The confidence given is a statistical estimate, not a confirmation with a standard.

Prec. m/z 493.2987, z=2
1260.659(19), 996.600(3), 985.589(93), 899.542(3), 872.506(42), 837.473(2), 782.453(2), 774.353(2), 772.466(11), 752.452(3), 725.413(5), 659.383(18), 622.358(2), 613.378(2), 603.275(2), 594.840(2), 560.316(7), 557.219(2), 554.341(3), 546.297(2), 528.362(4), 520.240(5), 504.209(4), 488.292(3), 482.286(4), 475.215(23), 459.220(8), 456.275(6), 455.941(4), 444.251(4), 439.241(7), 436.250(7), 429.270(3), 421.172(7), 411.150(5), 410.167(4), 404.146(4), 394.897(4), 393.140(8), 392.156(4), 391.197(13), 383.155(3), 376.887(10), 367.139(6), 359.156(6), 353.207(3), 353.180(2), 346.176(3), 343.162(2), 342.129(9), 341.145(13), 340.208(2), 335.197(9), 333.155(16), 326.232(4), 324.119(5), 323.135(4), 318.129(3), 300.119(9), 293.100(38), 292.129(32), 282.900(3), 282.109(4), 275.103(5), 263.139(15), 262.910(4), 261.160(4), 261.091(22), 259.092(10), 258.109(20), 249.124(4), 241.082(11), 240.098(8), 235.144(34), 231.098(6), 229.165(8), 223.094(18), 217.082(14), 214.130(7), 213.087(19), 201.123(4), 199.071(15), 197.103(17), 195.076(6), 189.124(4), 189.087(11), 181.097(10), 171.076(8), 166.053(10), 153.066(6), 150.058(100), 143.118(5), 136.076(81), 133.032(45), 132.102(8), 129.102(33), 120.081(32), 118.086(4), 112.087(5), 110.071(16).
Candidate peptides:
#1 GRIVQSRGL 90%
Molecular formula: C41H76N16O12
Explained intensity: 16%
Backbone bonds with an ion: 6 of 8
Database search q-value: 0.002
Taxon: Homo sapiens
Order not fixed by the main ion series: G1-R2, S6-R7
Peak assignments: 112.087 [imm(R-NH3)]; 132.102 [y1]; 189.124 [y2]; 197.103 [b2-NH3]; 214.130 [b2]; 456.275 [y8-NH3++]; 554.341 [b5]; 560.316 [y5]; 659.383 [y6]; 772.466 [y7]; 837.473 [b8-NH3]; 985.589 [precursor]

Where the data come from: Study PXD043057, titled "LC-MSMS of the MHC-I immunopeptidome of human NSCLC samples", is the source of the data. Sample organism: Homo sapiens. Sample details: material: lung tumor tissue; clinical group: non-small cell lung carcinoma; extract: MHC class I immunoprecipitation (W6/32), eluted peptides. There was no protease digestion in this experiment. Data acquired on orbitrap.